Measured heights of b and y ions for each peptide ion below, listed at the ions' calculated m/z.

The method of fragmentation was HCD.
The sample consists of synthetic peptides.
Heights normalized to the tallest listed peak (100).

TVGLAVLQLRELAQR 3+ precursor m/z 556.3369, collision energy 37
175.119  8 (y1)
201.123  13 (b2)
258.145  8 (b3)
374.215  1 (y3)
487.299  3 (y4)
507.296  2 (y8(2+))
563.838  5 (y9(2+))
613.372  9 (y10(2+))
616.341  2 (y5)
648.891  25 (y11(2+))
705.433  6 (y12(2+))
733.944  100 (y13(2+))
783.478  3 (y14(2+))

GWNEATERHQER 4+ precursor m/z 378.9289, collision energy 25
175.119  12 (y1)
216.614  2 (y3(2+))
244.108  25 (b2)
319.162  4 (y7(3+))
342.841  5 (y8(3+))
363.194  5 (y5(2+))
423.869  19 (y10(3+))
427.715  13 (y6(2+))
432.220  8 (y3)
478.239  62 (y7(2+))
485.896  2 (y11(3+))
513.757  100 (y8(2+))
569.279  8 (y4)
578.279  22 (y9(2+))
635.300  7 (y10(2+))

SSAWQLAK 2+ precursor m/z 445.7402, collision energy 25
147.113  13 (y1)
175.071  47 (b2)
218.150  14 (y2)
246.108  4 (b3)
323.190  6 (y5(2+))
331.234  14 (y3)
358.708  15 (y6(2+))
402.224  7 (y7(2+))
432.188  3 (b4)
459.293  27 (y4)
560.246  1 (b5)
645.372  72 (y5)
673.330  2 (b6)
716.409  100 (y6)
744.367  1 (b7)
803.441  15 (y7)

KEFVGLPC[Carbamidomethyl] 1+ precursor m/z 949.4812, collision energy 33
179.048  18 (y1)
258.145  25 (b2)
276.101  100 (y2)
389.185  7 (y3)
405.213  15 (b3)
446.207  1 (y4)
504.282  15 (b4)
545.275  1 (y5)
561.303  16 (b5)
674.387  95 (b6)
771.440  3 (b7)

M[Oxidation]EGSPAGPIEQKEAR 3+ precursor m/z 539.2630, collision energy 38
175.119  27 (y1)
246.156  66 (y2)
252.150  3 (y4(2+))
277.085  33 (b2)
316.180  3 (y5(2+))
334.107  10 (b3)
375.199  29 (y3)
380.701  3 (y6(2+))
421.139  10 (b4)
437.243  8 (y7(2+))
485.769  51 (y8(2+))
503.294  40 (y4)
514.280  88 (y9(2+))
549.799  37 (y10(2+))
598.325  89 (y11(2+))
631.352  61 (y5)
641.841  10 (y12(2+))
646.250  13 (b7)
670.352  5 (y13(2+))
760.395  100 (y6)
873.479  32 (y7)
970.532  52 (y8)
1027.553  65 (y9)
1098.590  36 (y10)
1195.643  8 (y11)

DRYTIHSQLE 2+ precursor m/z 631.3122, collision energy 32
148.060  11 (y1)
261.145  20 (y2)
272.135  4 (b2)
389.203  3 (y3)
393.698  36 (b6(2+))
414.217  3 (y7(2+))
437.214  40 (b7(2+))
476.235  4 (y4)
501.244  100 (b8(2+))
536.246  9 (b4)
557.786  31 (b9(2+))
573.799  6 (y9(2+))
613.294  12 (y5)
649.330  42 (b5)
786.389  47 (b6)
873.421  20 (b7)
1001.480  8 (b8)

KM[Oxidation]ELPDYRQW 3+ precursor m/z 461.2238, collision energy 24
205.097  11 (y1)
259.636  1 (b4(2+))
276.138  4 (b2)
308.162  5 (b5(2+))
326.664  10 (y4(2+))
333.156  2 (y2)
365.676  3 (b6(2+))
405.180  33 (b3)
432.704  73 (y6(2+))
489.257  23 (y3)
518.264  100 (b4)
525.258  11 (b8(2+))
589.287  32 (b9(2+))
652.320  40 (y4)
730.344  22 (b6)
767.347  34 (y5)
864.400  15 (y6)

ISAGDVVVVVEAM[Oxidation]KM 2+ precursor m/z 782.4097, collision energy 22
150.058  3 (y1)
201.123  19 (b2)
272.160  2 (b3)
278.153  15 (y2)
329.182  6 (b4)
425.189  12 (y3)
444.209  25 (b5)
496.226  26 (y4)
543.277  44 (b6)
625.268  58 (y5)
642.346  49 (b7)
682.352  22 (y13(2+))
707.884  8 (b14(2+))
724.337  66 (y6)
725.868  18 (y14(2+))
741.414  45 (b8)
823.405  78 (y7)
840.483  33 (b9)
922.474  100 (y8)
939.551  22 (b10)
1021.542  85 (y9)
1068.594  11 (b11)
1120.610  23 (y10)
1139.631  5 (b12)
1235.637  10 (y11)
1286.666  12 (b13)
1292.659  17 (y12)
1363.696  19 (y13)
1450.728  7 (y14)

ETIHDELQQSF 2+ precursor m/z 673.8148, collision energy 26
166.086  76 (y1)
253.118  76 (y2)
363.159  18 (b6(2+))
381.177  21 (y3)
481.241  15 (b4)
483.730  33 (b8(2+))
509.235  21 (y4)
547.759  33 (b9(2+))
591.275  36 (b10(2+))
596.267  12 (b5)
725.310  24 (b6)
838.394  76 (b7)
966.453  100 (b8)
1094.511  67 (b9)
1181.543  12 (b10)

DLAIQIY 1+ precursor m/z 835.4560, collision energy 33
182.081  52 (y1)
229.118  68 (b2)
295.165  22 (y2)
300.155  55 (b3)
413.239  89 (b4)
423.224  9 (y3)
541.298  100 (b5)
654.382  18 (b6)

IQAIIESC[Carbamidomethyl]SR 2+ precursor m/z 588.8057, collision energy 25
242.150  56 (b2)
262.151  1 (y2)
313.187  47 (b3)
376.174  2 (y6(2+))
422.182  3 (y3)
426.271  17 (b4)
509.214  12 (y4)
532.264  8 (y9(2+))
539.355  4 (b5)
638.256  27 (y5)
668.398  1 (b6)
751.340  58 (y6)
864.424  30 (y7)
935.461  100 (y8)
1063.520  3 (y9)

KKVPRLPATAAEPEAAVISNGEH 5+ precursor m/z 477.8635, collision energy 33
129.102  36 (b2(2+))
156.077  100 (y1)
257.197  6 (b2)
285.119  7 (y2)
328.654  5 (y6(2+))
342.141  22 (y3)
356.266  8 (b3)
378.188  1 (y7(2+))
378.577  2 (b11(3+))
421.591  4 (b12(3+))
445.800  6 (b8(2+))
453.942  4 (b13(3+))
456.184  22 (y4)
496.324  20 (b9(2+))
496.956  6 (b14(3+))
520.635  5 (b15(3+))
531.843  63 (b10(2+))
543.216  77 (y5)
544.314  1 (b16(3+))
562.273  13 (y11(2+))
567.361  71 (b11(2+))
631.883  64 (b12(2+))
656.300  26 (y6)
680.409  5 (b13(2+))
744.930  26 (b14(2+))
755.368  8 (y7)
780.449  13 (b15(2+))
815.967  14 (b16(2+))
826.405  4 (y8)
890.593  1 (b8)
897.442  7 (y9)
991.641  1 (b9)
1026.485  2 (y10)
1062.678  2 (b10)
1133.715  1 (b11)
1262.758  4 (b12)

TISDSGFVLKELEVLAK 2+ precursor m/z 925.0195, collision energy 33
147.113  55 (y1)
215.139  79 (b2)
218.150  100 (y2)
302.171  15 (b3)
331.234  65 (y3)
417.198  11 (b4)
430.302  43 (y4)
504.230  5 (b5)
521.829  3 (y9(2+))
524.787  2 (b10(2+))
559.345  19 (y5)
561.251  7 (b6)
571.363  6 (y10(2+))
589.309  8 (b11(2+))
645.851  3 (b12(2+))
672.429  22 (y6)
673.408  16 (y12(2+))
708.320  14 (b7)
710.372  14 (b13(2+))
716.924  54 (y13(2+))
759.906  5 (b14(2+))
774.438  17 (y14(2+))
801.472  46 (y7)
807.388  13 (b8)
817.954  93 (y15(2+))
874.496  14 (y16(2+))
920.472  9 (b9)
929.567  59 (y8)
1042.651  72 (y9)
1048.567  5 (b10)
1141.719  40 (y10)
1177.610  18 (b11)
1288.787  14 (y11)
1290.694  11 (b12)
1345.809  23 (y12)
1419.737  22 (b13)
1432.841  18 (y13)
1518.805  12 (b14)
1547.868  10 (y14)
1631.889  5 (b15)
1634.900  32 (y15)
1702.926  1 (b16)